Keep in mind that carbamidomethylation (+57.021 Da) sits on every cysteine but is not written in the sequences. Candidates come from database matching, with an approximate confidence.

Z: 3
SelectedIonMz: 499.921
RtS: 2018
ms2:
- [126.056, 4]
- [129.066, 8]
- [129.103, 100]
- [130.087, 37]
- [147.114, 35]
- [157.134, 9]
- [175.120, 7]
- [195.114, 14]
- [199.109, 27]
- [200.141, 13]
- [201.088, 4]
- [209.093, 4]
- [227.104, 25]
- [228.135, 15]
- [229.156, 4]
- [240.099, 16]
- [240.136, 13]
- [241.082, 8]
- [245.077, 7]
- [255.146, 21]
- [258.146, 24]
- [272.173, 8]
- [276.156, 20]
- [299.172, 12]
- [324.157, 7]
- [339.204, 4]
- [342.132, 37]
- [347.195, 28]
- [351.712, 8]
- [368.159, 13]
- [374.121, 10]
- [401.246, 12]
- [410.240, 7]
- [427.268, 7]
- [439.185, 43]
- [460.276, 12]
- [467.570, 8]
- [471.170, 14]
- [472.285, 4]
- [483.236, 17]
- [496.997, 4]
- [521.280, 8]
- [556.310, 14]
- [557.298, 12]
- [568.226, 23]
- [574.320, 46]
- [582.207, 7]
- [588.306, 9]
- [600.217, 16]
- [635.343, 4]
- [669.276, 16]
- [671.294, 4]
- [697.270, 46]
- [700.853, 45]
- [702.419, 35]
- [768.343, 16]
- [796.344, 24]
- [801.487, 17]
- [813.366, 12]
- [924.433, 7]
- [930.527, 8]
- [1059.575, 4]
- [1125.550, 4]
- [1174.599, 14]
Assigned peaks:
y1+ 147.11
y2+ 276.16
y3+ 347.20
y4+ 460.28
y5+ 574.32
y6+ 702.42
y6++ 351.71
y7+ 801.49
y7++ 401.25
y8+ 930.53
y9+ 1059.58
y10+ 1174.60
y12++ 700.85
y12+++ 467.57
b2+ 195.11
b3+ 324.16
b4+ 439.19
b5+ 568.23
b6+ 697.27
b7+ 796.34
b8+ 924.43
y1-H2O+ 129.10
y1-NH3+ 130.09
y2-H2O+ 258.15
y5-H2O+ 556.31
y5-NH3+ 557.30
y9-H2O++ 521.28
a6+ 669.28
a7+ 768.34
int(PE-CO) 199.11
int(NL-CO) 200.14
int(AE) 201.09
int(PE-H2O) 209.09
int(PE) 227.10
int(NL) 228.14
int(ED) 245.08
int(NLA) 299.17
int(PED) 342.13
int(EDE) 374.12
int(KNLA) 427.27
int(PEDEE) 600.22
Putative peptide: PPEDEEVKNLAEK (0.99)
PTMs: none | Calculated mass: 1496.7359 Da | Matched intensity: 81% | Bond coverage: 12 of 12 | Organism: Homo sapiens

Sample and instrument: Organism(s): Homo sapiens. Fragmentation was done with HCD.